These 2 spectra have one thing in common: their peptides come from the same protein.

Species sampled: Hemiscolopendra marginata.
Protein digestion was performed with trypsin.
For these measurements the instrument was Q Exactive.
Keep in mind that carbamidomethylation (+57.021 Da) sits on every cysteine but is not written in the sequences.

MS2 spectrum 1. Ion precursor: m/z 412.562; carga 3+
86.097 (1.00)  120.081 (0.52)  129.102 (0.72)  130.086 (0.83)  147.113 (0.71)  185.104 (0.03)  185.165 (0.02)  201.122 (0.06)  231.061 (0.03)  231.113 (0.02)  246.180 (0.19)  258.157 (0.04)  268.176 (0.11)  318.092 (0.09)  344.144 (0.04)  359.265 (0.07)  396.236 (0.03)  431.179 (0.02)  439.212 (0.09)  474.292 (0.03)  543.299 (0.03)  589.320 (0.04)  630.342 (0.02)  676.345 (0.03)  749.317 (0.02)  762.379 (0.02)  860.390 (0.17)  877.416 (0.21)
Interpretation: KRQFSDDIVK
Posterior probability: 99%
What each peak is: 86.10 = Imm-L/I | 120.08 = Imm-F | 129.10 = y_1-H2O | 130.09 = y_1-NH3 | 147.11 = y_1 | 231.06 = internal DD | 246.18 = y_2 | 268.18 = b_2-NH3 | 318.09 = internal SDD | 344.14 = internal DDI | 359.27 = y_3 | 396.24 = b_3-NH3 | 431.18 = internal SDDI | 439.21 = b_7²⁺ | 474.29 = y_4 | 543.30 = b_4-NH3 | 589.32 = y_5 | 676.35 = y_6 | 860.39 = b_7-NH3 | 877.42 = b_7

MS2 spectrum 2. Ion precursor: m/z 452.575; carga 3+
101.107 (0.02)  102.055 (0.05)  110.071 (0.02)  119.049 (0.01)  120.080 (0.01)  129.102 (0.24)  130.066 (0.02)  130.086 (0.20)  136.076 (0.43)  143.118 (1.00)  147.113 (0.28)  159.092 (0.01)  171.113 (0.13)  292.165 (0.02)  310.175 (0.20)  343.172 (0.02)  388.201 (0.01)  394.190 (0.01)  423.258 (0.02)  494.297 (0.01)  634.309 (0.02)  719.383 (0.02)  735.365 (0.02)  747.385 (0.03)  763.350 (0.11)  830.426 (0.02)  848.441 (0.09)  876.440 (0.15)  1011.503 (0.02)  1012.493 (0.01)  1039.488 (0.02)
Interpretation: GLEGRWYAIYK
Posterior probability: 99%
What each peak is: 101.11 = Imm-K | 102.06 = Imm-E | 129.10 = y_1-H2O | 130.09 = y_1-NH3 | 136.08 = Imm-Y | 143.12 = a_2 | 147.11 = y_1 | 159.09 = Imm-W | 171.11 = b_2 | 292.17 = y_2-H2O | 310.18 = y_2 | 343.17 = internal EGR | 423.26 = y_3 | 494.30 = y_4

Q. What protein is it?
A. Venom protein (A0A646QDU8).

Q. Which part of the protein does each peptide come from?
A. GLEGRWYAIYK (35-45), KRQFSDDIVK (142-151).

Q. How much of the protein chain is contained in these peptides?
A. The sequence coverage is 21 of 178 residues, equal to 12%.